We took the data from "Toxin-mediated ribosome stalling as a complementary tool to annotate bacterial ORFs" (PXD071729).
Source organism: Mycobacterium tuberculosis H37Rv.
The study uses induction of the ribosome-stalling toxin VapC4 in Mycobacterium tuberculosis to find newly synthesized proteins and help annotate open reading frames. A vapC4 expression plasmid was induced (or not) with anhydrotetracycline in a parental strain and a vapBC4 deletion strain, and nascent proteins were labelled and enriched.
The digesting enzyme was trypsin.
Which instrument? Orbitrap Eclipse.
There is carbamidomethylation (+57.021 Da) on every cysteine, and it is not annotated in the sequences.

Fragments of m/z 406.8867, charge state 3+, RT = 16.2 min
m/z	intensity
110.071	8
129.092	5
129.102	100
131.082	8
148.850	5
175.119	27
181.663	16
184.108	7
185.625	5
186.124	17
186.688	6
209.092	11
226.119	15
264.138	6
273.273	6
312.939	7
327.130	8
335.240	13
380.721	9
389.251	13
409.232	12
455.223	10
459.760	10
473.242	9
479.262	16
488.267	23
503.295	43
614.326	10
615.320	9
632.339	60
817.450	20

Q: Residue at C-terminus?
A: Arginine, i.e. R.

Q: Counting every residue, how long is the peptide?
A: Length: 11 residues.

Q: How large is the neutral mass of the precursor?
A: 1217.638 Da, calculated as (m/z − 1.00728) × 3.

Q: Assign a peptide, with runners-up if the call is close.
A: DKGTGKENTIR
Posterior probability: 99%
Other possibilities: none in contention

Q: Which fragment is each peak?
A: y5 = 632.339 | y4 = 503.295 | y1 = 175.119 | y9(2+) = 488.267 | y7 = 817.450 | y3-H2O(2+) = 186.124 | y9-H2O(2+) = 479.262 | b2-H2O = 226.119 | y3 = 389.251 | y7(2+) = 409.232 | y8(2+) = 459.760 | y5-H2O = 614.326 | y6(2+) = 380.721

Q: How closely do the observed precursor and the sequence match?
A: Referenced to the computed m/z of 406.8861, the error is +1.5 ppm.

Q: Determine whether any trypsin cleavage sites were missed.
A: 2, after K2 and K6.

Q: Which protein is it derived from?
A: Chaperone protein DnaK (dnaK, P9WMJ9), residues 464 to 474.